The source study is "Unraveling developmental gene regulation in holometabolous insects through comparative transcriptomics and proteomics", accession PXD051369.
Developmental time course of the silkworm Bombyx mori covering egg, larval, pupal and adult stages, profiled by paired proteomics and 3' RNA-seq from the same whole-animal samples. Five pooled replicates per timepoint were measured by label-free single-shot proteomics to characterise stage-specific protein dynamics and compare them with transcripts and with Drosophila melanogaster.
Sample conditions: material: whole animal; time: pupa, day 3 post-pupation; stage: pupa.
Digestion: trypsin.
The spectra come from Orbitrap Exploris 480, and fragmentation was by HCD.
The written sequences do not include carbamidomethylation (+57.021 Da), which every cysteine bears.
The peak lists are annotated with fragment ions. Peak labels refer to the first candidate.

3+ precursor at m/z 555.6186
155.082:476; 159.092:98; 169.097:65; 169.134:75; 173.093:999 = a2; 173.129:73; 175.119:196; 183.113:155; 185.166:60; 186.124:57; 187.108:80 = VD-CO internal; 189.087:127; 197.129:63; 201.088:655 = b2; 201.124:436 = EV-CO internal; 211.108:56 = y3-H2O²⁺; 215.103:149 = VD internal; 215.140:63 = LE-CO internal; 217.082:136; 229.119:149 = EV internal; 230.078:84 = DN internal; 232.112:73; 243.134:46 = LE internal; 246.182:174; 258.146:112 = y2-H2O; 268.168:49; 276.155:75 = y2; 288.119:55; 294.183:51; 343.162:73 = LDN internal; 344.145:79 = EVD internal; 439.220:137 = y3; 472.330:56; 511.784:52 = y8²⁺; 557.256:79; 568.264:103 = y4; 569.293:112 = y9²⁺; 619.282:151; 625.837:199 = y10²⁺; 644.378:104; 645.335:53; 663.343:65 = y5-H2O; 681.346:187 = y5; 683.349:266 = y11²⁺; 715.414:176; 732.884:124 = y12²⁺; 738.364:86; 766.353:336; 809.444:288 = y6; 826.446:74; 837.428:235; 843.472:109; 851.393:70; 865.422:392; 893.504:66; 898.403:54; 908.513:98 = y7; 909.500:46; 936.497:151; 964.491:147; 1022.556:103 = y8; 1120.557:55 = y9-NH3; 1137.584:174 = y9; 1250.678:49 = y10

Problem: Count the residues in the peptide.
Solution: It has 14 residues.

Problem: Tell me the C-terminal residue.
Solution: K = lysine.

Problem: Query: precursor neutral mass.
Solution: 1663.834 Da. Working: subtract the proton mass 1.00728 from the m/z, then multiply by 3.

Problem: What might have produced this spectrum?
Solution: AEVDLDNVKLEYEK
Assignment confidence: 0.99
Lower-ranked matches: none

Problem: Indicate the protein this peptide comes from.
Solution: Annexin (778459, Q2F5T7), residues 281 to 294.

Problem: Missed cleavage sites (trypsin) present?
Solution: Total missed: 1 (after K9).

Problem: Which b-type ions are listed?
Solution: b2.